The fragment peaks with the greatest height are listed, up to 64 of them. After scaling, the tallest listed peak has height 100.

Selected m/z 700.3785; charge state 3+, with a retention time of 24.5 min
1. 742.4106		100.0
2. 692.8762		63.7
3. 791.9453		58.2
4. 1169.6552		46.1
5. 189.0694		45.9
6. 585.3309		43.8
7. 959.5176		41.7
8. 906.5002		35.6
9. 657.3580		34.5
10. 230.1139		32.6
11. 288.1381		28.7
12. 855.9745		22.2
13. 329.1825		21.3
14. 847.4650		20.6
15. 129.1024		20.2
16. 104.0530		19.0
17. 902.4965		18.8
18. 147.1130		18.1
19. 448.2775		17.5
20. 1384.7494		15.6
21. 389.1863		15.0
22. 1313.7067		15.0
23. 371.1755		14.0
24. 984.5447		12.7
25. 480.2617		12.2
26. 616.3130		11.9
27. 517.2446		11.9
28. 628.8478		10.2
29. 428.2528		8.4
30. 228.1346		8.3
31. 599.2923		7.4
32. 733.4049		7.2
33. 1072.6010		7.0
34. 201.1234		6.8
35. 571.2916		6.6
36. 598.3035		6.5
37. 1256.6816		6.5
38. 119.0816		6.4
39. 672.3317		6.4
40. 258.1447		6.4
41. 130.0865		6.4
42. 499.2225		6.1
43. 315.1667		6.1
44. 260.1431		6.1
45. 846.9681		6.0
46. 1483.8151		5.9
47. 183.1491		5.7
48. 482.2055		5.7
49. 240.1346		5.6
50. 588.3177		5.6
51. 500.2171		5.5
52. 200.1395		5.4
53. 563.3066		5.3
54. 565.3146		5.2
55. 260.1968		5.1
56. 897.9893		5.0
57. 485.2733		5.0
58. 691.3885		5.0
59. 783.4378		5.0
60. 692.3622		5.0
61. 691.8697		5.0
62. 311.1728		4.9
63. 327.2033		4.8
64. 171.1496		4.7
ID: MGVTQVVAGSPIGPNKDTSIK, high, 99%
Mods: none; Formula: C90H155N25O30S; Precursor mass error: +2.1 ppm; Bond coverage: 17 of 20; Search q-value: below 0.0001; Protein match: 5,10-methylenetetrahydromethanopterin reductase (mer, Q6M159)
Peak identities:
1. 742.4106		100.0 y15++
2. 692.8762		63.7 y14++
3. 791.9453		58.2 y16++
4. 1169.6552		46.1 y11
5. 189.0694		45.9 b2
6. 585.3309		43.8 y11++
7. 959.5176		41.7 y9
8. 906.5002		35.6 y18++
9. 657.3580		34.5 y13++
10. 230.1139		32.6 int. TQ
11. 288.1381		28.7 b3
12. 855.9745		22.2 y17++
13. 329.1825		21.3 int. VTQ
14. 847.4650		20.6 y17-NH3++
15. 129.1024		20.2 y1-H2O
16. 104.0530		19.0 immonium M
17. 902.4965		18.8 y8
18. 147.1130		18.1 y1
19. 448.2775		17.5 y4
20. 1384.7494		15.6 y14
21. 389.1863		15.0 b4
22. 1313.7067		15.0 y13
23. 371.1755		14.0 b4-H2O
24. 984.5447		12.7 y20++
25. 480.2617		12.2 y9++
26. 616.3130		11.9 b6
27. 517.2446		11.9 b5
28. 628.8478		10.2 y12++
29. 428.2528		8.4 int. VTQV
30. 228.1346		8.3 int. QV
31. 599.2923		7.4 b6-NH3
32. 733.4049		7.2 y15-H2O++
33. 1072.6010		7.0 y10
34. 201.1234		6.8 int. VT
35. 571.2916		6.6 ?
36. 598.3035		6.5 b6-H2O
37. 1256.6816		6.5 y12
38. 119.0816		6.4 ?
39. 672.3317		6.4 ?
40. 258.1447		6.4 int. GVT
41. 130.0865		6.4 y1-NH3
42. 499.2225		6.1 ?
43. 315.1667		6.1 int. VAGS
44. 260.1431		6.1 a3
45. 846.9681		6.0 y17-H2O++
46. 1483.8151		5.9 y15
47. 183.1491		5.7 ?
48. 482.2055		5.7 ?
49. 240.1346		5.6 int. GVT-H2O
50. 588.3177		5.6 a6
51. 500.2171		5.5 b5-NH3
52. 200.1395		5.4 int. QV-CO
53. 563.3066		5.3 y5
54. 565.3146		5.2 ?
55. 260.1968		5.1 y2
56. 897.9893		5.0 y18-NH3++
57. 485.2733		5.0 ?
58. 691.3885		5.0 ?
59. 783.4378		5.0 y16-NH3++
60. 692.3622		5.0 ?
61. 691.8697		5.0 ?
62. 311.1728		4.9 int. VTQ-H2O
63. 327.2033		4.8 int. QVV
64. 171.1496		4.7 ?

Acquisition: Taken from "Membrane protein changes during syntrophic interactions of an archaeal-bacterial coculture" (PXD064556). Species in the dataset: Nitratidesulfovibrio vulgaris str. Hildenborough and Methanococcus maripaludis S2. Recorded for this sample: treatment: monoculture; material: whole cells; medium: CCMA medium, anaerobic, 37 °C; time: stationary phase. For digestion, trypsin was used. MS instrument: Orbitrap Exploris 480 | fragmentation: HCD.